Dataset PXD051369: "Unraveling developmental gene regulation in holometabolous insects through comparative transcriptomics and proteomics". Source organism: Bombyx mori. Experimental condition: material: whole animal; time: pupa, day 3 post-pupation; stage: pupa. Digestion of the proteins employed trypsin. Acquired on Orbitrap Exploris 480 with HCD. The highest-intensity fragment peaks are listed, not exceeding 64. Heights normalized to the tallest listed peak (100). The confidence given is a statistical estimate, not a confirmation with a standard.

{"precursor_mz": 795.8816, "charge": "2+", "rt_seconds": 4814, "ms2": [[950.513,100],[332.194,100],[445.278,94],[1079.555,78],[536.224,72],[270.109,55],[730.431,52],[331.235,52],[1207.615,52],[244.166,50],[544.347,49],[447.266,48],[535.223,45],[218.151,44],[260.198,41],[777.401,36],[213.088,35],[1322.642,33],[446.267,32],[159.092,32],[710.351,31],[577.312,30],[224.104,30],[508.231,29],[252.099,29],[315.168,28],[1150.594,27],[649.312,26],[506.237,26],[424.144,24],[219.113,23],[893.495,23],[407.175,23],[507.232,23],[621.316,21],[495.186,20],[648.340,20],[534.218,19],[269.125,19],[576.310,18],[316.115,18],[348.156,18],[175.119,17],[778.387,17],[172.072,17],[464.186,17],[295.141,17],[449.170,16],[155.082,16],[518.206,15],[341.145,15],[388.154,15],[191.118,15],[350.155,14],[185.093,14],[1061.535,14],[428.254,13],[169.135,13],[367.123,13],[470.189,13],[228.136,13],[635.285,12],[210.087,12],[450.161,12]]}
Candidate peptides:
- NGPDGAEGYWVINAK (confident, 99%)
Explained intensity: 56%
Cleavages seen: 12 of 14
Protein: Sterol carrier protein 2 (SCPx, Q2QAJ8)
Position in protein: 448-462
Precursor neutral mass: 1589.749 Da
Identified fragments:
218.151,y2
332.194,y3
445.278,y4
544.347,y5
730.431,y6
893.495,y7
950.513,y8
1079.555,y9
1150.594,y10
1207.615,y11
1322.642,y12
710.351,y13^2
172.072,b2
269.125,b3
315.168,y3-17
428.254,y4-17
252.099,b3-17
367.123,b4-17
424.144,b5-17
495.186,b6-17
155.082,internal GP
185.093,internal PD-28
213.088,internal PD
228.136,internal IN
270.109,internal GPD
341.145,internal PDGA
407.175,internal GYW
470.189,internal PDGAE
506.237,internal GYWV
159.092,imm. W